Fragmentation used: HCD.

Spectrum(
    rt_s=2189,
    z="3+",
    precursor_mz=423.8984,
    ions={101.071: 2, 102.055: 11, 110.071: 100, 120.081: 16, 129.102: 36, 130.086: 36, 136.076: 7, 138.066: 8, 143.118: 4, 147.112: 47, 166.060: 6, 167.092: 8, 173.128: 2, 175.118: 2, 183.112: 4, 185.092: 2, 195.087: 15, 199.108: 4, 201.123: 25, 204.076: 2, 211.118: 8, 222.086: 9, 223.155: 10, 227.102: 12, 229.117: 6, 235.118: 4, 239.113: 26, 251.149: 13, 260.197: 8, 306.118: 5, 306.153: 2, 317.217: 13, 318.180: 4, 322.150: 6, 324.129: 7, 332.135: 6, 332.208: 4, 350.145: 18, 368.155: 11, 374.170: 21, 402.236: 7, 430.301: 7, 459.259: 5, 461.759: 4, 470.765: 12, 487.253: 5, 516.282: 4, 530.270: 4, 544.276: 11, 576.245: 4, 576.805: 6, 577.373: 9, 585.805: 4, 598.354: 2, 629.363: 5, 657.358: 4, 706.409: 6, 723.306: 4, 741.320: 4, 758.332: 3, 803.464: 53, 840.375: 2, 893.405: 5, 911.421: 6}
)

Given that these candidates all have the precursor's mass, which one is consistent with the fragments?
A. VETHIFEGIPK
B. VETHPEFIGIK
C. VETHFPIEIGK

Chosen: B (VETHPEFIGIK).

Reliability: almost certain, 99%
Fragment matches: 102.055: Imm-E, 110.071: Imm-H, 120.081: Imm-F, 129.102: y1-H2O, 130.086: y1-NH3, 147.112: y1, 199.108: internal PE-CO, 201.123: a2, 211.118: internal TH-CO, 227.102: internal PE, 229.117: b2, 235.118: internal HP, 239.113: internal TH, 260.197: y2, 317.217: y3, 318.180: internal FIG, 350.145: internal ETH-H2O, 368.155: internal ETH, 374.170: internal PEF, 402.236: y7(2+), 430.301: y4, 461.759: y8-H2O(2+), 470.765: y8(2+), 487.253: internal PEFI, 544.276: internal PEFIG, 576.805: y10-H2O(2+), 577.373: y5, 585.805: y10(2+), 657.358: internal PEFIGI, 706.409: y6, 803.464: y7